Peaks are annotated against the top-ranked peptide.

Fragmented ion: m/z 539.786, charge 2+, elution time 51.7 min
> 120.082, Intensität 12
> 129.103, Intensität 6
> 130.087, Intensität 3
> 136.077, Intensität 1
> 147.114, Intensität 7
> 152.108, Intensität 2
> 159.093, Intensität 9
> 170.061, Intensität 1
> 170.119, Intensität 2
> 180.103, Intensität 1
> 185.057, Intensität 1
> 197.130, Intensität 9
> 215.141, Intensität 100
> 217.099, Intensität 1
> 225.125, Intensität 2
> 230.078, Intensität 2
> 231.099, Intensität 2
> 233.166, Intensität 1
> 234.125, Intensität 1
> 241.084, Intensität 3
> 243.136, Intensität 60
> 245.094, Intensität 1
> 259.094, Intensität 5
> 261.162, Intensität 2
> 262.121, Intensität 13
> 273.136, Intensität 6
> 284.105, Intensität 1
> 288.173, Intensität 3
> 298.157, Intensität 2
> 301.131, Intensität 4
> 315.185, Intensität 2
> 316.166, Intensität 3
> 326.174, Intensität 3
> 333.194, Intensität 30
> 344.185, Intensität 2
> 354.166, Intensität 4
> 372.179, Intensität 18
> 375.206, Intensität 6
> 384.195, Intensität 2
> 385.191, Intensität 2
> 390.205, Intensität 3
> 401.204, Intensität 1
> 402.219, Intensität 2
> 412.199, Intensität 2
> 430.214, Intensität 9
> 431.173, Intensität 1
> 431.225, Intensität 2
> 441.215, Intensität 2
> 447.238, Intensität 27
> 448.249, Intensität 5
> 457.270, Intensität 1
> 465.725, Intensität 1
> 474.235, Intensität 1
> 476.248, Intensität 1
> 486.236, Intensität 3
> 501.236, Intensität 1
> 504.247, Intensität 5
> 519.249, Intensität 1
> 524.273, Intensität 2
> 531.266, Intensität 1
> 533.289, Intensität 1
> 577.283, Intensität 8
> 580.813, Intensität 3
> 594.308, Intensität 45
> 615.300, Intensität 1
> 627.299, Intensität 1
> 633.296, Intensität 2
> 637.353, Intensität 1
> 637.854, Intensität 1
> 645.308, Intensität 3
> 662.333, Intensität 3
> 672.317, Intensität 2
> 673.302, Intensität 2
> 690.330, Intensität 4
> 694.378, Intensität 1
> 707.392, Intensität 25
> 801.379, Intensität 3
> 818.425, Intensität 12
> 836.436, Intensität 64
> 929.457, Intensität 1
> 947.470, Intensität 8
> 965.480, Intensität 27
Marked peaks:
  147.11 y1
  333.19 y2
  447.24 y3
  594.31 y4
  707.39 y5
  836.44 y6
  965.48 y7
  243.14 b2
  372.18 b3
  129.10 y1-H2O
  130.09 y1-NH3
  315.19 y2-H2O
  316.17 y2-NH3
  430.21 y3-NH3
  577.28 y4-NH3
  818.43 y6-H2O
  947.47 y7-H2O
  474.24 y7-H2O++
  225.13 b2-H2O
  354.17 b3-H2O
  215.14 a2
  344.19 a3
  231.10 int EE-CO
  233.17 int IF-CO
  234.13 int FN-CO
  241.08 int EE-H2O
  259.09 int EE
  261.16 int IF
  262.12 int FN
  273.14 int NW-CO
  301.13 int NW
  375.21 int IFN
  390.21 int EIF
  504.25 int EIFN
  519.25 int EEIF
  120.08 imm. F
  159.09 imm. W
Rank 1: LEEIFNWK (confident)
PTMs: none
Formula: C52H75N11O14
Theoretical neutral mass: 1077.5495 Da
Bonds covered: 7 of 7
Protein's organism: Homo sapiens
Measured neutral mass: 1077.557 Da
Residues the ladder does not order: none

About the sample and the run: Sample: Homo sapiens. Precursors were fragmented using HCD.